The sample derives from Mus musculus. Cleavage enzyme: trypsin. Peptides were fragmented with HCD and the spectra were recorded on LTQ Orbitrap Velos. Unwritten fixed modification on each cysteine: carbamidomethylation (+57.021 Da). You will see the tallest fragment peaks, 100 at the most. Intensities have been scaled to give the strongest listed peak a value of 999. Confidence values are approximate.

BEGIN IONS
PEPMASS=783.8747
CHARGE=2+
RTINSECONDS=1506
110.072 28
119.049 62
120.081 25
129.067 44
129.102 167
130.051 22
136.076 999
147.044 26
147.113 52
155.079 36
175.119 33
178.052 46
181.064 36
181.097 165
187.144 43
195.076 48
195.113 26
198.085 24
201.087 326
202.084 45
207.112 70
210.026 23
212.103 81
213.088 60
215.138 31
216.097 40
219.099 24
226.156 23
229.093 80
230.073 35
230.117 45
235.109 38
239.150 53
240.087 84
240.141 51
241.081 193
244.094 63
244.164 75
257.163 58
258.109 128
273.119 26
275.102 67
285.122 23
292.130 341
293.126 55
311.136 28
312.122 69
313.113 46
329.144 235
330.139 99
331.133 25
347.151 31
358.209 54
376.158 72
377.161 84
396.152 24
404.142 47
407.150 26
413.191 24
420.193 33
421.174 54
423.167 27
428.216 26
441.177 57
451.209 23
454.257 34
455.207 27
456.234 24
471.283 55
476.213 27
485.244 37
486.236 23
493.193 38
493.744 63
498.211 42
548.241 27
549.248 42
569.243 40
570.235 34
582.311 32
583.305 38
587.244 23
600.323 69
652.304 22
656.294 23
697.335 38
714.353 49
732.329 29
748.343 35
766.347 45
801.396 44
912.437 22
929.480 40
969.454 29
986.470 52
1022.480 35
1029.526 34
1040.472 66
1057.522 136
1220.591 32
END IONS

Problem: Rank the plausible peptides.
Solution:
#1 KQTIENSQGAYQEA	0.99

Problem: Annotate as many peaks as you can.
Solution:
- 136.076: imm Y
- 201.087: y2-H2O+
- 219.099: y2+
- 239.150: b2-H2O+
- 257.163: b2+
- 273.119: internal-SQG
- 292.130: internal-GAY
- 329.144: y3-H2O+
- 330.139: internal-NSQ
- 347.151: y3+
- 358.209: b3+
- 421.174: internal-YQE
- 454.257: b4-NH3+
- 456.234: b8-H2O++
- 471.283: b4+
- 485.244: b9-NH3++
- 493.193: y4-NH3+
- 493.744: b9++
- 583.305: b5-NH3+
- 766.347: y7+
- 801.396: b7+
- 912.437: b8-NH3+
- 929.480: b8+
- 969.454: b9-NH3+
- 1029.526: a10+
- 1057.522: b10+
- 1220.591: b11+

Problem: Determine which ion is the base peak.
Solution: Identity of m/z 136.076: imm Y - the immonium ion of tyrosine.

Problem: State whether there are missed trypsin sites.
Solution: Missed cleavages: 1; C-terminal to K1.